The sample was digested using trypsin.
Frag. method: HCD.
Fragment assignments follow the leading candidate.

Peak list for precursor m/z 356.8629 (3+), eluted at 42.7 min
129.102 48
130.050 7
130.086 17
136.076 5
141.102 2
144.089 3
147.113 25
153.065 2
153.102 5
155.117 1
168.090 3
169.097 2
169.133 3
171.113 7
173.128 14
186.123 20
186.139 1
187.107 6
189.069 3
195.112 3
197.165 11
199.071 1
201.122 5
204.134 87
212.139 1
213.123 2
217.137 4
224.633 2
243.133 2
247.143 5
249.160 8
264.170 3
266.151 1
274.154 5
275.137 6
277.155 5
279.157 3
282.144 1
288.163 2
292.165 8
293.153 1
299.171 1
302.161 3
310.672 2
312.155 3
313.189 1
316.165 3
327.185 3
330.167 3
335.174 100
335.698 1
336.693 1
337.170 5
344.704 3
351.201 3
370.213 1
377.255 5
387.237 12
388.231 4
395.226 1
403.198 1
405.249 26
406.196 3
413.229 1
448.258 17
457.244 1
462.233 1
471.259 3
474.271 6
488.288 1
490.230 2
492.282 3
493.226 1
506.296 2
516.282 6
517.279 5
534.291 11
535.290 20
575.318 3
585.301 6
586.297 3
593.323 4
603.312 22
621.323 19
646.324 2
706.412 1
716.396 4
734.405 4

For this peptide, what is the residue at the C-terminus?
K, lysine.

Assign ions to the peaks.
147.11	y1 +K
204.13	y2 +G
335.17	y3 +M
168.09	y3^2
448.26	y4 +L
224.63	y4^2
535.29	y5 +S
292.17	b2 +KY
405.25	b3 +L
534.29	b4 +E
621.32	b5 +S
734.41	b6 +L
129.10	y1-H2O
130.09	y1-NH3
186.12	y2-H2O
187.11	y2-NH3
517.28	y5-H2O
646.32	y6-H2O
462.23	y8-NH3^2
274.15	b2-H2O
275.14	b2-NH3
387.24	b3-H2O
516.28	b4-H2O
603.31	b5-H2O
302.16	b5-H2O^2
716.40	b6-H2O
264.17	a2
377.26	a3
506.30	a4
706.41	a6
173.13	internal-SL-CO
189.07	internal-MG
201.12	internal-SL
243.13	internal-LE
249.16	internal-YL-CO
277.16	internal-YL
312.16	internal-LES-H2O
330.17	internal-LES
406.20	internal-YLE
493.23	internal-YLES
136.08	immonium Y

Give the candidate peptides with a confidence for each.
KYLESLMGK 99%

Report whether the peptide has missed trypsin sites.
1, C-terminal to K1.